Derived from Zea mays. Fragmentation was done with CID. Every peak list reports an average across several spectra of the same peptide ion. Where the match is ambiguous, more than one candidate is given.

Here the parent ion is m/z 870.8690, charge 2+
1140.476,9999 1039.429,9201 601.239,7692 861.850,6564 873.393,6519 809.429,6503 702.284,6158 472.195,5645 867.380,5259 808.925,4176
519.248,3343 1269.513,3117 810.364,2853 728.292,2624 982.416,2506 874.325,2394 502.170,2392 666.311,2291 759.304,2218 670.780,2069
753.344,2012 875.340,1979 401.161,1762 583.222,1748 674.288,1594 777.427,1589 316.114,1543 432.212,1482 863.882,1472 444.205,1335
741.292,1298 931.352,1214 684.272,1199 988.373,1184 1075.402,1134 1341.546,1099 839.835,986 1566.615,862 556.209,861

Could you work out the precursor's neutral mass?
Using (m/z − 1.00728) × 2, the mass is 1739.723 Da.

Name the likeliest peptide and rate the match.
ADVDAETGDGGSFSEQR (high)

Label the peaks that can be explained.
316.114: internal DAE | 401.161: b4 | 432.212: y3 | 444.205: a5 | 472.195: b5 | 519.248: y4 | 583.222: b6-18 | 601.239: b6 | 666.311: y5 | 670.780: y13^2 | 674.288: a7 | 684.272: b7-18 | 702.284: b7 | 728.292: y14^2 | 741.292: b8-18 | 753.344: y6 | 759.304: b8 | 810.364: y7 | 861.850: precursor-18^2 | 867.380: y8 | 874.325: b9 | 875.340: b9 isotope | 931.352: b10 | 982.416: y9 | 988.373: b11 | 1039.429: y10 | 1075.402: b12 | 1140.476: y11 | 1269.513: y12

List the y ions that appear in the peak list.
y3, y4, y5, y6, y7, y8, y9, y10, y11, y12, y13 and y14.

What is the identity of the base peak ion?
You are looking at y11 at m/z 1140.476, which corresponds to the last 11 residues (TGDGGSFSEQR), charge 1+.

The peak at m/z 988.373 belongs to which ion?
That's b11 at m/z 988.373, in other words the first 11 residues (ADVDAETGDGG), charge 1+.